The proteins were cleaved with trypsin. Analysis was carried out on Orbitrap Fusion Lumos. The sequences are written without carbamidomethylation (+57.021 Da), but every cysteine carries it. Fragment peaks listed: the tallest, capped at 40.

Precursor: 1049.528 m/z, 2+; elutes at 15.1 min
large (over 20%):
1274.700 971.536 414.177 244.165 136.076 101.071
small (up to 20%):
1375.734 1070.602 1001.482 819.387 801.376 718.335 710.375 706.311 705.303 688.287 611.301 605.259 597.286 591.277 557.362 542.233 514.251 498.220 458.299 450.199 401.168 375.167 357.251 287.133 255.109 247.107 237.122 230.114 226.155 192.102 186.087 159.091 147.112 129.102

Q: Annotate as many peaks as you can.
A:
ion	m/z
y1+ +K	147.11
y2+ +P	244.17
y3+ +I	357.25
y4+ +T	458.30
y5+ +V	557.36
y9+	971.54
y10+ +V	1070.60
y12+ +GF	1274.70
y13+ +T	1375.73
b4+	450.20
y1-H2O+	129.10
y2-H2O+	226.16
b2-H2O+	247.11
b3-H2O+	375.17
b6-H2O+	705.30
a2+	237.12
int(QG)	186.09
int(TQ)	230.11
int(TQG)	287.13
int(VGED)	401.17
Imm-Q	101.07
Imm-Y	136.08
Imm-W	159.09

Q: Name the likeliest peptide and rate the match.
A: YTQGSWTGFVGEDLVTIPK (very strong, 99%)

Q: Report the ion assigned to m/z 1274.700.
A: Peak at m/z 1274.700, assigned y12+: the last 12 residues (GFVGEDLVTIPK), charge 1+.

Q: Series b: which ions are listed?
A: b4.